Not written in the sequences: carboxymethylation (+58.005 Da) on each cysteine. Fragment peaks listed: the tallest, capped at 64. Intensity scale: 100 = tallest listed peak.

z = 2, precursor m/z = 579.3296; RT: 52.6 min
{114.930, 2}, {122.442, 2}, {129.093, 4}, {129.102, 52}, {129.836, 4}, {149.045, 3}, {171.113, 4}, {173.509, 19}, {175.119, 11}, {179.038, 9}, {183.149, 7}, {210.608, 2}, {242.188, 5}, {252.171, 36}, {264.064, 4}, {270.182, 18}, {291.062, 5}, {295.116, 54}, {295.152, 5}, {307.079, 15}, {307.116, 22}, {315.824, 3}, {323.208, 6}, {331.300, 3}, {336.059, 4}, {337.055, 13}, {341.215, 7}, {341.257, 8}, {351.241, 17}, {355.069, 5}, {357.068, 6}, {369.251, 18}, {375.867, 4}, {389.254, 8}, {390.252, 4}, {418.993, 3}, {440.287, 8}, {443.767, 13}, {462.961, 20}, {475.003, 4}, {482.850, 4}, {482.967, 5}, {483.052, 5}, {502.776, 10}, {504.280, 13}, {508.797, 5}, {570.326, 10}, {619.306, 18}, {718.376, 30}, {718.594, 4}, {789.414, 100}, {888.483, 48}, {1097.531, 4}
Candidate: (fo)-LKVAVDDLTR
Estimated confidence: more likely than not
Next best: LK(fo)VAVDDLTR (less likely)
Source protein: Paramyosin (MEDL_24660, A0A8S3RM96) | Location: 185-194 | Taxon: Mytilus edulis
Interpreted peaks (first sequence):
171.113 → VA internal
175.119 → y1
242.188 → a2
252.171 → b2-H2O
270.182 → b2
341.257 → a3
351.241 → b3-H2O
369.251 → b3
389.254 → y3
440.287 → b4
504.280 → y4
508.797 → y9++
570.326 → prec-H2O++
619.306 → y5
718.376 → y6
789.414 → y7
888.483 → y8

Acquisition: The origin of the sample is Mytilus edulis. Digestion of the proteins employed trypsin. Mass spectrometer: Orbitrap Fusion.